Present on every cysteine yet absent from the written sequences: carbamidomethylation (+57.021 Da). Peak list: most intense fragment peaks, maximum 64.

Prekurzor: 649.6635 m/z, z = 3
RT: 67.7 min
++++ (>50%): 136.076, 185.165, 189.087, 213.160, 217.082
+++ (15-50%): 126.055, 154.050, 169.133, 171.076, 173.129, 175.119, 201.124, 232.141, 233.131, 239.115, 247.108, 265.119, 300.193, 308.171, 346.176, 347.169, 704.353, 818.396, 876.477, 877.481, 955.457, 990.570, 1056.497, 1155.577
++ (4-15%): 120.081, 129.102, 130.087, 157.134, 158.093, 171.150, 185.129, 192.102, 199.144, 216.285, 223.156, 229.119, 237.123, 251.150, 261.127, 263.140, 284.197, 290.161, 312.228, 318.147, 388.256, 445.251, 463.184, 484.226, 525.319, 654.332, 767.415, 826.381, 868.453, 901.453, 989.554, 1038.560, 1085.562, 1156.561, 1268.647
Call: SEYTVVIVTHNMQQAAR
Match confidence: 0.99
Calculated mass: 1945.9680 Da
Mass error: +0.3 ppm
Backbone bonds with an ion: 9 of 16
Protein: Phosphate ABC transporter, ATP-binding protein (pstB, B4EZJ8)
Position in protein: 202-218
Observed mass: 1945.969 Da
Peak assignments:
175.119 → y1
445.251 → y4
704.353 → y6
818.396 → y7
955.457 → y8
1056.497 → y9
1155.577 → y10
1268.647 → y11
217.082 → b2
158.093 → y1-NH3
463.184 → b4-H2O
189.087 → a2
300.193 → int. TVV
312.228 → int. VVI
136.076 → immonium Y

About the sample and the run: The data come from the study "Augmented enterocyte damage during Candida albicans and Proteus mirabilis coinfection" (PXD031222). The study covers Candida albicans and Proteus mirabilis HI4320. Recorded for this sample: strain: HI4320; medium: KBM cell culture medium; treatment: none (unconditioned medium); time: 5 h. Enzyme: trypsin. Instrument of acquisition: Q Exactive HF.